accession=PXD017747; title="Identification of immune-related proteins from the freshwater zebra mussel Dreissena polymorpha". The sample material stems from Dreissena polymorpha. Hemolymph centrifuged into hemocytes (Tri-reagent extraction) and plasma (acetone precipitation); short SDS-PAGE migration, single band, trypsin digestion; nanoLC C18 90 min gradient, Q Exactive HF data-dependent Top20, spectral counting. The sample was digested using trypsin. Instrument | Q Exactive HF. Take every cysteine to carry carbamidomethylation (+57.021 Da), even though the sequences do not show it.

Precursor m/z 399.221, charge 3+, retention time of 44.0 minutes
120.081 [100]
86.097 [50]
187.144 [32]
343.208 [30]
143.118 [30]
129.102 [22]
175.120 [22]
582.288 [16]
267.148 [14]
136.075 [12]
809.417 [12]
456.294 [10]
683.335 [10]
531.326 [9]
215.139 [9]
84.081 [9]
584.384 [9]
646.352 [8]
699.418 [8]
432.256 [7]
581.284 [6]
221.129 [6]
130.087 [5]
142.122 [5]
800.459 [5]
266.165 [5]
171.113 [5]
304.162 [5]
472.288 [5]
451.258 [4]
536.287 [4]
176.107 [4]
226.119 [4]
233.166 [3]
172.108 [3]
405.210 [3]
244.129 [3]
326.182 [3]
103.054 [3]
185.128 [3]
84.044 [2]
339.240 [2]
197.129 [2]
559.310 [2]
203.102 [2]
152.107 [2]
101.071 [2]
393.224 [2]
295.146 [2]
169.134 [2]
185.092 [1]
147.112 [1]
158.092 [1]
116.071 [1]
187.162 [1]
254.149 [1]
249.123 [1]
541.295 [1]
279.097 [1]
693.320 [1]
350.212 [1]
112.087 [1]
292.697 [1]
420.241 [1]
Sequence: FFTTDKLPAR [0.99]
Elemental formula: C56H86N14O15 | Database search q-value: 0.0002 | Residues whose order the peaks leave open: P8-A9
Explained peaks: imm. K-17 (84.081) | imm. L/I (86.097) | imm. R-17 (112.087) | imm. F (120.081) | y1-17 (158.092) | y3(2+) (172.108) | y1 (175.120) | int TT-18 (185.092) | int TT (203.102) | int FT-28 (221.129) | int DK (244.129) | int FT (249.123) | a2 (267.148) | y5(2+) (292.697) | b2 (295.146) | y3-17 (326.182) | int KLP (339.240) | y3 (343.208) | y6(2+) (350.212) | precursor-18(3+) (393.224) | y8(2+) (451.258) | y4 (456.294) | y5 (584.384) | y6 (699.418) | y7 (800.459)